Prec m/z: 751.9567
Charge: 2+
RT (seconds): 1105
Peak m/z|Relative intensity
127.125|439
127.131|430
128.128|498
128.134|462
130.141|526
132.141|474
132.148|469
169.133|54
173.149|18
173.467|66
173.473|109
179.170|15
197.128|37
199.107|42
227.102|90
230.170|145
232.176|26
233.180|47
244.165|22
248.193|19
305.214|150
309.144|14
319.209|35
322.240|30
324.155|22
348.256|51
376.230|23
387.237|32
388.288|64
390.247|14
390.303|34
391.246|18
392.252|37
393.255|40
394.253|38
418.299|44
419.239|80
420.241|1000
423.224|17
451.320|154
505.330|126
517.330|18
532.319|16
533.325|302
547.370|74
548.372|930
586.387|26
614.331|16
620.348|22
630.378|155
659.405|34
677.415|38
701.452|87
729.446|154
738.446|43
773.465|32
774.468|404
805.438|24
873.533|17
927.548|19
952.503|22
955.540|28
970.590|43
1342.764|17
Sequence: [iTRAQ8plex]-DIPVPEPK[iTRAQ8plex]
Confidence: high
Other contenders: none
PTMs: an iTRAQ 8-plex tag on the N-terminus and an iTRAQ 8-plex tag on K8
Intensity explained: 46%
Backbone bonds with an ion: 7 of 7
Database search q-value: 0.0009
Organism: Saccharomyces cerevisiae
Peak annotations:
b1	420.241
y2	548.372
y4	774.468
b2	533.325
b3	630.378
y1	451.320
b4	729.446
tag ion	305.214
a2	505.330
PE internal	227.102
a4	701.452
PV-28 internal	169.133
y6	970.590
PE-28 internal	199.107
y3	677.415
PV internal	197.128
y3-18	659.405
b6	955.540
PEP internal	324.155
a6	927.548
y5	873.533
PVPE internal	423.224

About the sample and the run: The biological source of the sample is Saccharomyces cerevisiae. Proteins were proteolysed with trypsin. Fragmentation was carried out by HCD.